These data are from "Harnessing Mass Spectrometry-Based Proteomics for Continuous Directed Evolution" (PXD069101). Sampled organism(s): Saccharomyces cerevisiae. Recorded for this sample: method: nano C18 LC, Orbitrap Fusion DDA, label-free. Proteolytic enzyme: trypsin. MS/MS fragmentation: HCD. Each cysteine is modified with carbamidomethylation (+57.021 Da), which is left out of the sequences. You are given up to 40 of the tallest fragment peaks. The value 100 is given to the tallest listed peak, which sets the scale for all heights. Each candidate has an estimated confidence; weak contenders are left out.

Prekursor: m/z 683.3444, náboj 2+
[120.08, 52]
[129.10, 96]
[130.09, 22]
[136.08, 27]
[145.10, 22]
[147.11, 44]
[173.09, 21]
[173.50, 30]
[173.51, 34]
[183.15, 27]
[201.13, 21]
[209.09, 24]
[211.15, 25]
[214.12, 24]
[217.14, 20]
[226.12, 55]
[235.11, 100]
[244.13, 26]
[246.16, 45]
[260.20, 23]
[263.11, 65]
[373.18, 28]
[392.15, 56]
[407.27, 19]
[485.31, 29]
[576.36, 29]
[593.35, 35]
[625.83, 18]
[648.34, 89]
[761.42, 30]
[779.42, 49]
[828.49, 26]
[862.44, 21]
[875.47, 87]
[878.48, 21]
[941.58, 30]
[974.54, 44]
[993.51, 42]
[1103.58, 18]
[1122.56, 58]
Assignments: 120.08 is imm. F, 129.10 is y1-H2O, 130.09 is y1-NH3, 147.11 is y1, 226.12 is b2-H2O, 244.13 is b2, 260.20 is y2, 373.18 is b3, 407.27 is y3, 593.35 is y4, 625.83 is y10 2+, 779.42 is y6, 878.48 is y7, 993.51 is y8, 1122.56 is y9
Possible peptides: {"DKEDVADWFIK": "99%"}
Mods: none; Elemental formula: C63H92N14O20; Theoretical neutral mass: 1364.6612 Da; Share of listed intensity explained: 38%; Backbone bonds with an ion: 9 of 10; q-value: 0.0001; Protein match: Trans-aconitate 3-methyltransferase (TMT1, P32643); Protein positions: 260-270; Neutral mass: 1364.674 Da; Residues whose order the peaks leave open: A6-D7